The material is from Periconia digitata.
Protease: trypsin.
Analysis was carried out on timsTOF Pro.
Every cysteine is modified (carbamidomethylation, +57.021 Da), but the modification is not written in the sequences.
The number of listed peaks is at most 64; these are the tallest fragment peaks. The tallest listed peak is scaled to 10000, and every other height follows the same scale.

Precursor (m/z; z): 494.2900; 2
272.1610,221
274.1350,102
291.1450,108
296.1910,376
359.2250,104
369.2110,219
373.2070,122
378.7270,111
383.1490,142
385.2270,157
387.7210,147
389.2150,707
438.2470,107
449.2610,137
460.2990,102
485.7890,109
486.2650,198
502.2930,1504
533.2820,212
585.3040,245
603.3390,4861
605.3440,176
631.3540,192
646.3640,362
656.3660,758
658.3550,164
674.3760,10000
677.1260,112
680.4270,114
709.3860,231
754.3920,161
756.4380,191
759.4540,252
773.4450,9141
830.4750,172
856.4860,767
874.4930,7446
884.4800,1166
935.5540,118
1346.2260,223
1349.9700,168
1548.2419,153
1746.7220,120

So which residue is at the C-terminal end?
The residue is arginine (R).

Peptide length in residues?
Residues: 9.

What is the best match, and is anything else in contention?
ITVATLVDR [99%]

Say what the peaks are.
296.1910	b3-H2O
373.2070	internal-TVAT
389.2150	y3
502.2930	y4
603.3390	y5
656.3660	y6-H2O
674.3760	y6
680.4270	b7-H2O
773.4450	y7
856.4860	y8-H2O
874.4930	y8

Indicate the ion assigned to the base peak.
The signal at m/z 674.3760 is annotated y6: the last 6 residues (ATLVDR), charge 1+.

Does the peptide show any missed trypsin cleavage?
No site was missed.

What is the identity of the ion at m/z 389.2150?
m/z 389.2150 is identified as y3, representing the last 3 residues (VDR), charge 1+.

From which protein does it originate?
40S ribosomal protein S25 (PDIGIT_LOCUS9639, A0A9W4UKG7), residues 48 to 56.